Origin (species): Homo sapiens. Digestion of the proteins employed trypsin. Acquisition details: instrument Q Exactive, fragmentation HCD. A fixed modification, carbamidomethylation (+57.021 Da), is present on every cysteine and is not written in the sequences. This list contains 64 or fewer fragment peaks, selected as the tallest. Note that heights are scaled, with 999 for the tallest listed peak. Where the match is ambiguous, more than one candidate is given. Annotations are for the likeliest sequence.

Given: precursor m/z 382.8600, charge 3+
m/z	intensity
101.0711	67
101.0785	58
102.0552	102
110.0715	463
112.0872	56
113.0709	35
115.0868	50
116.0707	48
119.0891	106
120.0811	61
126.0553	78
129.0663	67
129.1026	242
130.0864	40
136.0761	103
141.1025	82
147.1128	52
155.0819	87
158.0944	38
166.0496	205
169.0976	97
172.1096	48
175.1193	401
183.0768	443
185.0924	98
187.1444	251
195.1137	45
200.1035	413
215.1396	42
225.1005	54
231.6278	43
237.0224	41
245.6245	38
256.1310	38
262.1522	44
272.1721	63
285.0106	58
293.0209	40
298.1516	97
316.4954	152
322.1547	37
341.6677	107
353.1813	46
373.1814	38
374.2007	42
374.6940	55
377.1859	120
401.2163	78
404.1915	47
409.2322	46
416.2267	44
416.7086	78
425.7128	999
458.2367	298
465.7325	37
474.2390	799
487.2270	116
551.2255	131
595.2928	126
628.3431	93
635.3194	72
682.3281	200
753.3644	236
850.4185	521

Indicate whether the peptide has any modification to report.
No, none.

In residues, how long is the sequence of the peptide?
The peptide is 11 residues long.

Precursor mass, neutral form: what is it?
Take the m/z, subtract 1.00728, multiply what remains by 3, and you get 1145.558 Da.

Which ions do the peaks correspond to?
y8^2 425.7128 | y9^2 474.2390 | y8 850.4185 | immonium H 110.0715 | b2-NH3 183.0768 | b2 200.1035 | y1 175.1193 | y4 458.2367 | y7 753.3644 | y6 682.3281 | y9^3 316.4954 | y5 595.2928 | y7^2 377.1859 | y6^2 341.6677 | immonium E 102.0552 | y5^2 298.1516 | int. PA 169.0976 | int. GP 155.0819 | int. PA-CO 141.1025 | y8-H2O^2 416.7086 | y3 401.2163 | immonium Q 101.0711 | immonium R-NH3 112.0872 | int. SH 225.1005 | a2 172.1096 | int. PPAS 353.1813 | int. PP 195.1137 | int. PAS 256.1310 | y1-NH3 158.0944

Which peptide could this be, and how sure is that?
AQPPASHGPER 99%